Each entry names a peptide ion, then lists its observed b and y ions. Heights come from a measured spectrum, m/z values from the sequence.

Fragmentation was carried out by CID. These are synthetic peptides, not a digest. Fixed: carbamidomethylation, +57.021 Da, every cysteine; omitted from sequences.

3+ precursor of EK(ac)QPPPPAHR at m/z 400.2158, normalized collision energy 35
{263.137, 1} (b4^2)
{289.164, 5} (y5^2)
{300.155, 2} (b2)
{312.178, 10} (y2)
{337.690, 9} (y6^2)
{360.190, 2} (b6^2)
{383.215, 3} (y3)
{386.217, 100} (y7^2)
{428.214, 3} (b3)
{450.246, 5} (y8^2)
{480.268, 23} (y4)
{525.267, 5} (b4)
{535.299, 2} (y9^2)
{577.320, 6} (y5)
{622.320, 3} (b5)

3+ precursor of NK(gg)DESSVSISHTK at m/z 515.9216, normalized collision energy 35
{236.611, 3} (b3^2)
{248.160, 6} (y2)
{293.171, 4} (y5^2)
{336.687, 21} (y6^2)
{357.188, 14} (b2)
{385.219, 6} (y3)
{386.222, 74} (y7^2)
{388.164, 7} (b6^2)
{429.738, 18} (y8^2)
{437.699, 15} (b7^2)
{472.215, 94} (b3)
{473.254, 26} (y9^2)
{481.215, 17} (b8^2)
{537.775, 7} (y10^2)
{581.273, 1} (b10^2)
{585.336, 28} (y5)
{595.288, 64} (y11^2)
{601.258, 3} (b4)
{649.802, 11} (b11^2)
{672.367, 100} (y6)
{688.290, 15} (b5)
{700.326, 25} (b12^2)
{716.357, 42} (y12^2)
{771.436, 32} (y7)
{775.322, 17} (b6)
{858.468, 3} (y8)
{874.390, 8} (b7)
{945.500, 1} (y9)
{961.422, 3} (b8)

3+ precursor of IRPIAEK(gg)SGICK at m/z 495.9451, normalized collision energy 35
{147.113, 3} (y1)
{270.192, 20} (b2)
{276.187, 4} (b5^2)
{282.644, 2} (y5^2)
{307.143, 15} (y2)
{340.708, 4} (b6^2)
{367.245, 1} (b3)
{403.713, 31} (y6^2)
{420.228, 19} (y3)
{461.777, 31} (b7^2)
{468.234, 11} (y7^2)
{477.249, 100} (y4)
{480.329, 28} (b4)
{503.753, 2} (y8^2)
{505.293, 3} (b8^2)
{533.804, 3} (b9^2)
{551.366, 32} (b5)
{564.281, 73} (y5)
{590.346, 12} (b10^2)
{608.821, 20} (y10^2)
{670.361, 18} (b11^2)
{680.409, 33} (b6)
{686.872, 10} (y11^2)
{806.419, 7} (y6)
{935.461, 2} (y7)

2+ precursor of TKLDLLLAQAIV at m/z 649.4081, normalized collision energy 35
{230.150, 5} (b2)
{231.170, 5} (y2)
{302.207, 3} (y3)
{343.234, 3} (b3)
{430.266, 12} (y4)
{458.261, 6} (b4)
{498.808, 8} (b9^2)
{501.303, 17} (y5)
{571.345, 22} (b5)
{590.869, 100} (b11^2)
{614.387, 23} (y6)
{684.429, 44} (b6)
{727.471, 12} (y7)
{797.513, 50} (b7)
{840.555, 5} (y8)
{868.550, 28} (b8)
{955.582, 4} (y9)
{996.609, 16} (b9)
{1067.646, 67} (b10)
{1068.666, 36} (y10)
{1180.730, 4} (b11)

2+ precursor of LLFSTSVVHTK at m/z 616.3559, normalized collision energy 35
{227.175, 21} (b2)
{248.160, 9} (y2)
{374.244, 8} (b3)
{385.219, 18} (y3)
{386.222, 4} (y7^2)
{429.738, 2} (y8^2)
{461.276, 6} (b4)
{484.288, 41} (y4)
{503.272, 81} (y9^2)
{543.303, 1} (b10^2)
{559.814, 21} (y10^2)
{562.324, 4} (b5)
{583.356, 26} (y5)
{649.356, 2} (b6)
{670.388, 34} (y6)
{748.424, 7} (b7)
{771.436, 29} (y7)
{847.492, 7} (b8)
{858.468, 59} (y8)
{984.551, 18} (b9)
{1005.536, 100} (y9)
{1085.599, 8} (b10)
{1118.620, 1} (y10)

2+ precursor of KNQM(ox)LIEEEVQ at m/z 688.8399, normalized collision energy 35
{246.145, 12} (y2)
{375.187, 4} (y3)
{501.750, 3} (b8^2)
{504.230, 10} (y4)
{518.239, 5} (b4)
{566.271, 34} (b9^2)
{615.805, 53} (b10^2)
{631.323, 17} (b5)
{633.273, 39} (y5)
{744.407, 68} (b6)
{746.357, 13} (y6)
{859.441, 5} (y7)
{873.450, 25} (b7)
{1002.492, 23} (b8)
{1006.476, 2} (y8)
{1131.535, 42} (b9)
{1134.535, 3} (y9)
{1230.604, 100} (b10)

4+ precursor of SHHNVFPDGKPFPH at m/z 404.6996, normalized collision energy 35
{156.077, 5} (y1)
{225.098, 1} (b2)
{238.604, 3} (b4^2)
{249.129, 10} (y4^2)
{253.130, 8} (y2)
{273.801, 30} (b7^3)
{288.138, 29} (b5^2)
{298.820, 19} (y8^3)
{312.144, 2} (b8^3)
{341.687, 68} (y6^2)
{347.843, 17} (y9^3)
{361.672, 52} (b6^2)
{362.157, 25} (b3)
{373.849, 3} (b10^3)
{380.866, 2} (y10^3)
{399.201, 1} (y7^2)
{418.880, 2} (y11^3)
{447.727, 100} (y8^2)
{455.223, 2} (b12^3)
{464.567, 2} (y12^3)
{467.712, 64} (b8^2)
{476.200, 6} (b4)
{487.574, 9} (b13^3)
{496.223, 5} (b9^2)
{497.251, 34} (y4)
{510.253, 2} (y13^3)
{521.261, 32} (y9^2)
{560.270, 2} (b10^2)
{570.795, 1} (y10^2)
{575.268, 26} (b5)
{682.367, 4} (y6)
{722.337, 20} (b6)
{797.394, 2} (y7)

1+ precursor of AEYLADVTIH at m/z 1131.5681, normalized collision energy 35
{364.150, 9} (b3)
{370.208, 25} (y3)
{469.277, 27} (y4)
{477.234, 16} (b4)
{548.271, 27} (b5)
{584.304, 25} (y5)
{655.341, 32} (y6)
{663.298, 50} (b6)
{762.367, 89} (b7)
{768.425, 20} (y7)
{863.415, 100} (b8)
{931.488, 66} (y8)
{976.499, 59} (b9)

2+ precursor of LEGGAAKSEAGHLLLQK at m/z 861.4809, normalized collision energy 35
{243.134, 2} (b2)
{300.155, 1} (b3)
{388.255, 31} (y3)
{422.214, 43} (b9^2)
{428.214, 2} (b5)
{440.274, 100} (y8^2)
{486.243, 3} (b11^2)
{499.251, 2} (b6)
{501.340, 16} (y4)
{504.795, 3} (y9^2)
{548.311, 1} (y10^2)
{554.773, 4} (b12^2)
{611.315, 4} (b13^2)
{612.359, 3} (y11^2)
{614.424, 22} (y5)
{627.346, 3} (b7)
{667.857, 7} (b14^2)
{683.396, 4} (y13^2)
{711.907, 13} (y14^2)
{714.378, 7} (b8)
{724.399, 7} (b15^2)
{740.418, 6} (y15^2)
{751.482, 13} (y6)
{788.428, 7} (b16^2)
{804.939, 7} (y16^2)
{808.504, 4} (y7)
{843.421, 66} (b9)
{879.541, 2} (y8)
{971.479, 17} (b11)
{1095.616, 4} (y10)
{1108.538, 13} (b12)
{1221.622, 13} (b13)
{1294.748, 5} (y12)
{1334.706, 19} (b14)
{1422.806, 33} (y14)
{1479.828, 6} (y15)
{1575.849, 14} (b16)

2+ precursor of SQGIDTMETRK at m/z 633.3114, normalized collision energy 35
{216.098, 21} (b2)
{273.119, 20} (b3)
{303.214, 3} (y2)
{383.200, 4} (y6^2)
{386.203, 9} (b4)
{404.262, 22} (y3)
{440.713, 5} (y7^2)
{497.255, 7} (y8^2)
{501.230, 20} (b5)
{525.766, 100} (y9^2)
{533.304, 16} (y4)
{560.259, 4} (b10^2)
{589.795, 11} (y10^2)
{602.278, 29} (b6)
{664.345, 19} (y5)
{733.319, 3} (b7)
{765.392, 77} (y6)
{862.361, 14} (b8)
{880.419, 94} (y7)
{963.409, 1} (b9)
{993.503, 11} (y8)
{1050.525, 74} (y9)
{1119.510, 12} (b10)